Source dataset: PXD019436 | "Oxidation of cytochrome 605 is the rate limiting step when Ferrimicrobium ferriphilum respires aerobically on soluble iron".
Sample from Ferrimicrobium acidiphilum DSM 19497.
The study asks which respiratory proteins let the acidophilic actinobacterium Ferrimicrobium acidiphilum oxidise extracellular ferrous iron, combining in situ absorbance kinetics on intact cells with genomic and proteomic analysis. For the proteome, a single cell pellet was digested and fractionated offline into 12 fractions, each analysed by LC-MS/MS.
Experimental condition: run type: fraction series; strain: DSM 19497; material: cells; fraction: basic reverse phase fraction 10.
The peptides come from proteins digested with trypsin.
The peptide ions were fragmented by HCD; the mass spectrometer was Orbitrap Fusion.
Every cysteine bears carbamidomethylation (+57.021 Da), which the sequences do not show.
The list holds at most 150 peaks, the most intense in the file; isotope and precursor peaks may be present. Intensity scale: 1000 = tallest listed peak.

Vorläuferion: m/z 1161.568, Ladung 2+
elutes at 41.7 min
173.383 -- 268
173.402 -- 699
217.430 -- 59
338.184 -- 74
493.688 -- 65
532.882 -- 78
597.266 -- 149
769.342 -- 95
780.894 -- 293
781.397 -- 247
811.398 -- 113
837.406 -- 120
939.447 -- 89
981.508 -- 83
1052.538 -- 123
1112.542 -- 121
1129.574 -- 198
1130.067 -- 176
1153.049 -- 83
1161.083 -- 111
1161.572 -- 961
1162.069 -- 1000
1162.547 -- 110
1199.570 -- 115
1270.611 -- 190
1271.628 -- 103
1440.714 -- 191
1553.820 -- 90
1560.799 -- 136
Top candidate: VPNLDDDLGLAM(ox)AGITIGSDYR, probable, 90%
Chemical formula: C99H160N26O36S | Bonds covered: 10 of 21 | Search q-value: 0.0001 | Source protein: Dihydrolipoyl dehydrogenase (pdhD1, A0A0D8FUU0) | Organism: Ferrimicrobium acidiphilum
Ion assignments:
y(2)+: 338.184
y(5)+: 597.266
b(7)+: 769.342
y(7)+: 811.398
b(9)+: 939.447
y(9)+: 981.508
b(10)+: 1052.538
parent-CH4SO++: 1129.574
parent-CH4SO++ isotope: 1130.067
parent-NH3++: 1153.049
parent++: 1161.572
parent++ isotope: 1162.069
y(11)+: 1199.570
b(12)+: 1270.611
y(14)+: 1440.714
y(15)+: 1553.820